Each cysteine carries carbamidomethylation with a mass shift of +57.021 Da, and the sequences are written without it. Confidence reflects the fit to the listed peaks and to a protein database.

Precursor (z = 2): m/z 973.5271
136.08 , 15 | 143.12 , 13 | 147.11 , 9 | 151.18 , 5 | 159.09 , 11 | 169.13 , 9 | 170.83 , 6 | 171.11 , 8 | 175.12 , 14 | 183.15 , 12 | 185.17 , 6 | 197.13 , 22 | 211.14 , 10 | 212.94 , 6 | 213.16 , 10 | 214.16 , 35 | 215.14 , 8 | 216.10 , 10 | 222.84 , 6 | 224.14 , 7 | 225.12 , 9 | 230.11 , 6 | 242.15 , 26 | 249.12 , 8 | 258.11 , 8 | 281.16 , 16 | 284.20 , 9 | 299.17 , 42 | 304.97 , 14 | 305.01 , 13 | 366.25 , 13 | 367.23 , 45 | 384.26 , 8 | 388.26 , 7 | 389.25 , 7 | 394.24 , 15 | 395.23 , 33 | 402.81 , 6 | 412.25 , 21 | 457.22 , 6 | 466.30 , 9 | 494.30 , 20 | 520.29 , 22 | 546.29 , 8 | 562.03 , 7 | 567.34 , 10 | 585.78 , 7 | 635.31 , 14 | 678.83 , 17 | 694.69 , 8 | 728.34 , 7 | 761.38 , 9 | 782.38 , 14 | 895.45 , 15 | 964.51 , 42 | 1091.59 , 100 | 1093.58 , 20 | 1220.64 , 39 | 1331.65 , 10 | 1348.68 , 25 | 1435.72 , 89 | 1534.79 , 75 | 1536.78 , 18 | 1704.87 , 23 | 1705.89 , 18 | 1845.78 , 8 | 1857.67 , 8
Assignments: 143.12 [IG-CO internal], 169.13 [PV-CO internal], 171.11 [IG internal], 175.12 [y1], 185.17 [IV-CO internal], 197.13 [PV internal], 213.16 [IV internal], 214.16 [a2], 215.14 [TI internal], 216.10 [SQ internal], 224.14 [b2-H2O], 225.12 [b2-NH3], 230.11 [QE-CO internal], 242.15 [b2], 258.11 [QE internal], 281.16 [b3-H2O], 284.20 [IGI internal], 299.17 [b3], 384.26 [a4], 389.25 [y3], 394.24 [b4-H2O], 395.23 [b4-NH3], 412.25 [b4], 494.30 [b5-NH3], 520.29 [y4], 546.29 [y9 2+], 782.38 [y6], 964.51 [p-H2O 2+], 1091.59 [y9], 1220.64 [y10], 1331.65 [y11-NH3], 1348.68 [y11], 1435.72 [y12], 1534.79 [y13]
Peptide matches:
  QIGIVSQEPVLFDMTIR - very strong, 99%
Modified residues: none
Elemental formula: C87H144N22O26S
Calculated mass: 1945.0343 Da
Precursor error: +2.8 ppm
Intensity explained: 67%
Bond coverage: 11 of 16
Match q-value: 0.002
Precursor neutral mass: 1945.040 Da
Cleavage: one end was not made by the enzyme
Stretches of unproven order: Q1-I2, P9-L11, F12-D13, T15-I16

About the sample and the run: The digest was prepared with trypsin. Which instrument and fragmentation? Q Exactive HF-X and HCD.